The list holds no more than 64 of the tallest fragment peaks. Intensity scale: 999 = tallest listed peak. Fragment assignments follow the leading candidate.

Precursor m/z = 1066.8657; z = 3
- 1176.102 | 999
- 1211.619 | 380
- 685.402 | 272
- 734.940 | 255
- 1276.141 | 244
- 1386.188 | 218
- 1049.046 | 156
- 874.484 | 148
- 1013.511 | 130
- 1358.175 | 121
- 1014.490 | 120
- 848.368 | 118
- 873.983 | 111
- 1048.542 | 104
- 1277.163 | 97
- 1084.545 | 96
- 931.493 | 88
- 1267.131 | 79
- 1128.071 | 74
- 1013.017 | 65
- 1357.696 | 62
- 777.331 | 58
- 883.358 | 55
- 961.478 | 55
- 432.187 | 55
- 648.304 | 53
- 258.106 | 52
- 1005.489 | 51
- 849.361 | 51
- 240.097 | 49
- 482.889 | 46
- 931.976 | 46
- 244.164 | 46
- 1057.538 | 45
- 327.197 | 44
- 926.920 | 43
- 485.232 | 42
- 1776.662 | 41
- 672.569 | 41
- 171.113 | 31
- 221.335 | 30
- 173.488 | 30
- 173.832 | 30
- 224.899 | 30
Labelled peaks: 685.402 is y13^2 | 734.940 is y14^2 +V | 873.983 is y16^2 +YD | 931.493 is y17^2 +D | 1013.017 is y18^2 +Y | 1048.542 is y19^2 +A | 1176.102 is y22^2 +PSA | 1211.619 is y23^2 +A | 1276.141 is y24^2 +E | 1357.696 is y25^2 +Y | 1386.188 is y26^2 +G | 171.113 is b2 +AV | 485.232 is b5 +EQG | 648.304 is b6 +Y | 777.331 is b7 +E | 848.368 is b8 +A | 1267.131 is y24-H2O^2 | 240.097 is internal-EQ-H2O | 258.106 is internal-EQ | 874.484 is y16^2 iso1 | 1013.511 is y18^2 iso1 | 1049.046 is y19^2 iso1
Putative peptide: AVEQGYEAPSAAYDYDVPPAGRPVPVPVQR, probability 90%
Formula: C144H216N38O45
Monoisotopic mass: 3197.5782 Da
Mass error: -0.9 ppm
Explained intensity: 75%
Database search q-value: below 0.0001
Protein match: Tetratricopeptide repeat protein (CLOSTASPAR_01073, C0CVS0)
Position in protein: 222-251
Taxon: [Clostridium] asparagiforme
Measured neutral mass: 3197.575 Da

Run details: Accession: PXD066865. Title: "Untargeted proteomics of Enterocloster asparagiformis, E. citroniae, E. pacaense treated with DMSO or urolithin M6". Anaerobic cultures treated 4 h with 50 µM urolithin M6 or DMSO; cells pelleted, PBS-washed, sonicated in Tris/NaCl lysis buffer with protease inhibitors; soluble proteins analysed by untargeted LC-MS/MS on an Orbitrap Fusion. The sample: material: cell lysate; treatment: vehicle (DMSO); time: 4 h. Digestion protease: trypsin. Instrument used: Orbitrap Fusion.